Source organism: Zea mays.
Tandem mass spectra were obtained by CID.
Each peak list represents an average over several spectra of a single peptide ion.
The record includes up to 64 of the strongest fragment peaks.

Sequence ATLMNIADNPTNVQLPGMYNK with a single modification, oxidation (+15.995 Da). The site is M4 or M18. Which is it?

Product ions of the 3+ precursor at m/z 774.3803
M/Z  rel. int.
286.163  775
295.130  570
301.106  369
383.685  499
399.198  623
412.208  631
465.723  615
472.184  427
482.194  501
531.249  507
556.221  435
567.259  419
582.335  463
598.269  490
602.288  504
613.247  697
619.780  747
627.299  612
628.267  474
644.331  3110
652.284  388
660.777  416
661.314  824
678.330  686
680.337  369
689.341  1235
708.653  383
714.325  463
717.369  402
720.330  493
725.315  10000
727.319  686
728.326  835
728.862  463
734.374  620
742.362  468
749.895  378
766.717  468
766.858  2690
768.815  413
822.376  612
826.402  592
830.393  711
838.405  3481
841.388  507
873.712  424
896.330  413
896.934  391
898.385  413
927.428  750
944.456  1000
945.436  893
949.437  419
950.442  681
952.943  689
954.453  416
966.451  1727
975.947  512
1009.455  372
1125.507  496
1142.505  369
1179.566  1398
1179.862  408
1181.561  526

On the basis of b6 at 644.331, y6 at 725.315 and y7 at 838.405, the site that fits is M18, not M4. The modified site is M18, giving ATLMNIADNPTNVQLPGM[Oxidation]YNK.

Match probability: 99%
Peaks accounted for: 725.315 y6; 838.405 y7; 644.331 b6; 966.451 y8; 1179.566 y10; 689.341 y12++; 661.314 y6-CH4SO; 830.393 b8; 952.943 y17++; 412.208 int. PTNV; 399.198 b4-H2O; 627.299 b6-NH3; 531.249 b5; 1125.507 y20++; 628.267 y5; 949.437 y8-NH3; 1009.455 y18-H2O++; 301.106 int. ADN; 680.337 y12-H2O++